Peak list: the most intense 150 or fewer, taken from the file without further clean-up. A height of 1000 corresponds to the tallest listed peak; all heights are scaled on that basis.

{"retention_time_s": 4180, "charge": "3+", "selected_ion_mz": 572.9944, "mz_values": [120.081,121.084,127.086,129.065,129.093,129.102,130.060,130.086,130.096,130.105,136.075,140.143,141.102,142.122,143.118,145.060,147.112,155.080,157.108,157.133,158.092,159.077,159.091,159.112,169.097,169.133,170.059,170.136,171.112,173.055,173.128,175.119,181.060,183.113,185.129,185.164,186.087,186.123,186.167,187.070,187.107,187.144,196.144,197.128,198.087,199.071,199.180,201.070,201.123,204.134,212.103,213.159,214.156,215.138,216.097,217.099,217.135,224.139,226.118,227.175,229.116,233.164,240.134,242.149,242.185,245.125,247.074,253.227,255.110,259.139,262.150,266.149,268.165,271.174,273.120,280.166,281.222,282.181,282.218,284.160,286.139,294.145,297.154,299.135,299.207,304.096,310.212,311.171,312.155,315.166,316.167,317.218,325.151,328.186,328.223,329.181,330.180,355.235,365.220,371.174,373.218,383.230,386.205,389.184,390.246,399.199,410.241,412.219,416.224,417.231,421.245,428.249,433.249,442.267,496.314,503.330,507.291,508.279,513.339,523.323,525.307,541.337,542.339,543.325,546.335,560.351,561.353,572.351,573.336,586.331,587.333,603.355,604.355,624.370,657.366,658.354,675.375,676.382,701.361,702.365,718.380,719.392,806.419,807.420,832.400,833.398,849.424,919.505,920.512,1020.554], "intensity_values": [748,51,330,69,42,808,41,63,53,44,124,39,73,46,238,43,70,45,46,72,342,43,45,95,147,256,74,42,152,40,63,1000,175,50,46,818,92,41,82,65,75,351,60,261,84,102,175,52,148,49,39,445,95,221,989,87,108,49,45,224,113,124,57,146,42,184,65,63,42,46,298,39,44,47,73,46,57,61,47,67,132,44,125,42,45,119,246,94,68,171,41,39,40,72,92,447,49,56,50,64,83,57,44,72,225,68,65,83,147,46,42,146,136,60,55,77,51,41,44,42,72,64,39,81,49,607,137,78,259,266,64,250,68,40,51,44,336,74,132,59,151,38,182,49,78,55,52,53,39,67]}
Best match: unassigned

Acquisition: Digestion was done with trypsin. Spectra were acquired by HCD fragmentation.